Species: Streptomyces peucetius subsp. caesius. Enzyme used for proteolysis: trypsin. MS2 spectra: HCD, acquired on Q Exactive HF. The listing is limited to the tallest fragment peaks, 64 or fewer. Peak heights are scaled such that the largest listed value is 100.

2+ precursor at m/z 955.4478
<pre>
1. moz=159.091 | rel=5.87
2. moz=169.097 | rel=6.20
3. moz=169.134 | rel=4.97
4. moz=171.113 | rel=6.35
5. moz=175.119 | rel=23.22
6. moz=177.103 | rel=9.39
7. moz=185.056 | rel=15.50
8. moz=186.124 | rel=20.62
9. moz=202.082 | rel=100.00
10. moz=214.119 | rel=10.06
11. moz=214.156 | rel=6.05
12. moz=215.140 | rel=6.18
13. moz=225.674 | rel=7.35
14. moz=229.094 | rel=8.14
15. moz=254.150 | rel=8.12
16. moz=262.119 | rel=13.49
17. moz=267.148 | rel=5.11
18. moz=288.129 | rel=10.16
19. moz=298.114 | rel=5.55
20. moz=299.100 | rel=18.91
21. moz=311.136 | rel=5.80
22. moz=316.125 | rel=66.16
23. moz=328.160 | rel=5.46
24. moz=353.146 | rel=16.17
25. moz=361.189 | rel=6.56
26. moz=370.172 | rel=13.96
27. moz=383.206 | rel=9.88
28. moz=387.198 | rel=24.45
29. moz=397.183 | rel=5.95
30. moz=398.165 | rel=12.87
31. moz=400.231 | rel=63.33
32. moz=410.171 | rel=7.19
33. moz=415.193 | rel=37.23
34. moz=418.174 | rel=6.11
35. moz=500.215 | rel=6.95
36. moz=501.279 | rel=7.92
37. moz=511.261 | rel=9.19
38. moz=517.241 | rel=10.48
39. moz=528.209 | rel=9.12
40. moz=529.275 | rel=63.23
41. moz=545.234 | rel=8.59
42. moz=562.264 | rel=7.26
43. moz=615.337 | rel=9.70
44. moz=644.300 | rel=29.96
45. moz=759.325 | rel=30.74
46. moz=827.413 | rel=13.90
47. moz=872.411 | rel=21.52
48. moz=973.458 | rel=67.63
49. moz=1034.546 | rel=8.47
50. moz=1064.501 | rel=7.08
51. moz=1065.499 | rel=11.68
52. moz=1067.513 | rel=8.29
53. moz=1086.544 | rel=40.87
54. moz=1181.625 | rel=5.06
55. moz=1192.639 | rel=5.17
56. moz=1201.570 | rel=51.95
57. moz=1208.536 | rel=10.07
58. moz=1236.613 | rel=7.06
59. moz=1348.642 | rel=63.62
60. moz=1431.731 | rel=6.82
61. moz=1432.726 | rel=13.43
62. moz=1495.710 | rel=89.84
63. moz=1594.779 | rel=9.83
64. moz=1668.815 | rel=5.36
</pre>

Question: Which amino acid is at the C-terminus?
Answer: Arginine, symbol R.

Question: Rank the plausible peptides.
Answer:
#1 SNNVFFDITIDDEPAGR	0.90

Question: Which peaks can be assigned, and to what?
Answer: 169.097 (internal PA) | 175.119 (y1) | 185.056 (b2-NH3) | 186.124 (internal NV-CO) | 202.082 (b2) | 214.119 (internal NV) | 215.140 (internal IT) | 229.094 (internal NN) | 288.129 (a3) | 298.114 (b3-H2O) | 299.100 (b3-NH3) | 316.125 (b3) | 328.160 (internal NNV) | 361.189 (internal NVF) | 383.206 (y4-NH3) | 387.198 (a4) | 397.183 (b4-H2O) | 398.165 (b4-NH3) | 400.231 (y4) | 410.171 (internal FFD) | 415.193 (b4) | 511.261 (y5-H2O) | 529.275 (y5) | 545.234 (b5-NH3) | 562.264 (b5) | 644.300 (y6) | 759.325 (y7) | 872.411 (y8) | 973.458 (y9) | 1086.544 (y10) | 1201.570 (y11) | 1348.642 (y12) | 1495.710 (y13) | 1594.779 (y14)

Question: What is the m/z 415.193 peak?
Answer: m/z 415.193 is identified as b4, representing the first 4 residues (SNNV), charge 1+.

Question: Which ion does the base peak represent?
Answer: Ion: b2. m/z: 202.082. Corresponds to the first 2 residues (SN), charge 1+.

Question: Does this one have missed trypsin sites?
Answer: The peptide contains none.